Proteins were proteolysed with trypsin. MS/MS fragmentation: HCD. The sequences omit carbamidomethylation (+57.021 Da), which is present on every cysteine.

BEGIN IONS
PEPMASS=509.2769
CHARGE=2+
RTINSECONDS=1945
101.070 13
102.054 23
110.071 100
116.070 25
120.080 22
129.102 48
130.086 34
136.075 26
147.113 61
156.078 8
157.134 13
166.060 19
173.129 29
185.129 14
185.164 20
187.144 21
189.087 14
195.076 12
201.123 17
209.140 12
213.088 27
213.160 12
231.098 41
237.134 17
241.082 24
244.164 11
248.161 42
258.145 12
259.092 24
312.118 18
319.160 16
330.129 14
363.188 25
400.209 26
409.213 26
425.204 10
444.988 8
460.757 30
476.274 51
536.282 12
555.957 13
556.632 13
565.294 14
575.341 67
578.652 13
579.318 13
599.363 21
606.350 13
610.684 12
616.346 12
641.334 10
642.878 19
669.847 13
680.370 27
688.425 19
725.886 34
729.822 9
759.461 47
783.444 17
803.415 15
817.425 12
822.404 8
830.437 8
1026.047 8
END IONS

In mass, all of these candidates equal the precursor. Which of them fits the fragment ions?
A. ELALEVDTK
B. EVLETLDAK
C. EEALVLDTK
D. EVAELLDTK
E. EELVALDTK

C, peptide EEALVLDTK. Matching b and y ions: 3 for A, 1 for B, 9 for C, 4 for D and 6 for E.

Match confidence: 99%
Labelled peaks:
a1	102.054
y1-H2O	129.102
y1-NH3	130.086
y1	147.113
a2	231.098
b2-H2O	241.082
y2	248.161
b2	259.092
b3-H2O	312.118
b3	330.129
y3	363.188
b4-H2O	425.204
y4	476.274
y5	575.341
y6	688.425
y7	759.461